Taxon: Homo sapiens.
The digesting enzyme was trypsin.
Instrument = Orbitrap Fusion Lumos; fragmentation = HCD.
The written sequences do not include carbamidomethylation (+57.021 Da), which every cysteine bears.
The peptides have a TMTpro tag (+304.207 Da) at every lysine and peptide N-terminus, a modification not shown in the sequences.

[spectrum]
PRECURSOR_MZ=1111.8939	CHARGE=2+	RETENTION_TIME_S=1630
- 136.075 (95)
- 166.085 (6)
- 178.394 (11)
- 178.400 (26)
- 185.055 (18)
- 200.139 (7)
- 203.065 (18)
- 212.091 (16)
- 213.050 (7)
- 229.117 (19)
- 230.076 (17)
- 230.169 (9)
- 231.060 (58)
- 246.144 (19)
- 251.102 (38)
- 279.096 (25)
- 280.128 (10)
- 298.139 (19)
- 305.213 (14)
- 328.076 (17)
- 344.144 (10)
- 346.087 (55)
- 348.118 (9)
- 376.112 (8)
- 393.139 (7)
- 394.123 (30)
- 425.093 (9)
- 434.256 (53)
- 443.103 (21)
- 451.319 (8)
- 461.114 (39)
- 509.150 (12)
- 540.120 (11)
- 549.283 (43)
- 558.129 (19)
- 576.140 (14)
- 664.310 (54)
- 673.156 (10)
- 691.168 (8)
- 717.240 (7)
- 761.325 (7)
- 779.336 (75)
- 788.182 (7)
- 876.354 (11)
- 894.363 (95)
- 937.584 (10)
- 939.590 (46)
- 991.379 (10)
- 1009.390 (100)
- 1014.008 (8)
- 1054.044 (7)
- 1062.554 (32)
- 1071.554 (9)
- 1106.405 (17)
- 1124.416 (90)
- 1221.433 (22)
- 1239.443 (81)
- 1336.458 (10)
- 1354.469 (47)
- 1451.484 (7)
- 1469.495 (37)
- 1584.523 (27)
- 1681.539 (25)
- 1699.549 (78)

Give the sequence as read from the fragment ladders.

Precursor at m/z 1111.8939 and 2+, hence neutral mass 2221.773 Da.

From the N-terminus, the b series, with one proton (1.007) as its origin:
b1 434.256: +433.249 = E with the terminal +304.21
b2 549.283: +115.027 = D
b3 664.310: +115.027 = D
b4 779.336: +115.026 = D
b5 894.363: +115.027 = D
b6 1009.390: +115.027 = D
b7 1124.416: +115.026 = D
b8 1239.443: +115.027 = D
b9 1354.469: +115.026 = D
b10 1469.495: +115.026 = D
b11 1584.523: +115.028 = D
b12 1699.549: +115.026 = D
Subtracting water and the last b ion from MH+: 505.22 = an unresolved gap

Reading, N- to C-terminus: EDDDDDDDDDDD<505.22> (unresolved stretches are given as masses).

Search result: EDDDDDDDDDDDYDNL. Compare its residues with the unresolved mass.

- YDNL: calculated 505.217, observed 505.22
Whole peptide: calculated 2221.774 Da, measured 2221.773.

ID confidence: near certain, 99%
Ion assignments: 246.14 = y2, 434.26 = b1, 549.28 = b2, 664.31 = b3, 779.34 = b4, 894.36 = b5, 1009.39 = b6, 1124.42 = b7, 1239.44 = b8, 1354.47 = b9, 1469.50 = b10, 1584.52 = b11, 1699.55 = b12, 229.12 = y2-NH3, 344.14 = y3-NH3, 761.33 = b4-H2O, 876.35 = b5-H2O, 991.38 = b6-H2O, 1106.41 = b7-H2O, 1221.43 = b8-H2O, 1336.46 = b9-H2O, 1451.48 = b10-H2O, 1681.54 = b12-H2O, 203.07 = int DD-CO, 230.08 = int DN, 231.06 = int DD, 251.10 = int DY-CO, 279.10 = int DY, 346.09 = int DDD, 393.14 = int YDN, 394.12 = int DDY, 461.11 = int DDDD, 509.15 = int DDDY, 136.08 = immonium Y, 305.21 = tag ion